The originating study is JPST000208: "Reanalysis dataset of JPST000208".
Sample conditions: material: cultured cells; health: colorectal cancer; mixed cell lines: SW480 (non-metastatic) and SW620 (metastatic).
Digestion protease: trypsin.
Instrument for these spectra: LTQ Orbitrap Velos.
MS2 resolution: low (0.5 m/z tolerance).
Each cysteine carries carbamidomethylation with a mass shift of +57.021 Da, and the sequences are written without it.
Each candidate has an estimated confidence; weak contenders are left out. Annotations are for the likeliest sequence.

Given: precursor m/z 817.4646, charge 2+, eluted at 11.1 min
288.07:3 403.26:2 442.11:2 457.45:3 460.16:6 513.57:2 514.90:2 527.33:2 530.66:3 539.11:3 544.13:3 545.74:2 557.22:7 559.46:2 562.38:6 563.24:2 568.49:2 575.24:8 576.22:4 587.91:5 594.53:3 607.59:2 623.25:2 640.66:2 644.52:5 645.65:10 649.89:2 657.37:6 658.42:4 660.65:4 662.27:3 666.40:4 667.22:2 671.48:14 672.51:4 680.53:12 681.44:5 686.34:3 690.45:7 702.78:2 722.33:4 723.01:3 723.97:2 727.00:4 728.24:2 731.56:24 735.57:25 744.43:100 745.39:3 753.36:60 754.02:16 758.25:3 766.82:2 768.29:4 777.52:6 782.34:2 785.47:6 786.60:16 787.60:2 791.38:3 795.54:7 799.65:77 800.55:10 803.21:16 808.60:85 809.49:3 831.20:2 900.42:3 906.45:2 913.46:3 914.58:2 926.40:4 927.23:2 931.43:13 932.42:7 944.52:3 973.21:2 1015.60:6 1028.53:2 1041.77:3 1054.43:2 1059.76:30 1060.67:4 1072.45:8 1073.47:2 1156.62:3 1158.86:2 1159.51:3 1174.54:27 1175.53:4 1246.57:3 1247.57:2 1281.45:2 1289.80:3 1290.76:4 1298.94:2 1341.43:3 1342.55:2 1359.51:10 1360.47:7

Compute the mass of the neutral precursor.
(m/z − 1.00728) × 2 = 1632.915 Da.

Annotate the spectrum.
y5+ = 562.38 | y6+ = 690.45 | y8+ = 931.43 | y9+ = 1059.76 | y10+ = 1174.54 | y11++ = 645.65 | y13++ = 731.56 | b5+ = 460.16 | b6+ = 575.24 | b9+ = 944.52 | b10+ = 1072.45 | b11+ = 1159.51 | b12+ = 1246.57 | b13+ = 1359.51 | b14++ = 744.43 | y5-H2O+ = 544.13 | y8-H2O+ = 913.46 | y10-H2O+ = 1156.62 | b5-H2O+ = 442.11 | b6-H2O+ = 557.22 | b9-H2O+ = 926.40 | b10-H2O+ = 1054.43 | b13++ or y12++ = 680.53 | y7+ or a8+ = 803.21 | p-H2O++ = 808.60 | y5+ iso1 = 563.24 | y8+ iso1 = 932.42 | y9+ iso1 = 1060.67 | b10+ iso1 = 1073.47 | y10+ iso1 = 1175.53 | b12+ iso1 = 1247.57 | b13+ iso1 = 1360.47

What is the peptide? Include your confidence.
TATADDKKLQSSLKK
Reliability: 99%

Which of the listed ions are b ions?
b5, b6, b9, b10, b11, b12, b13 and b14.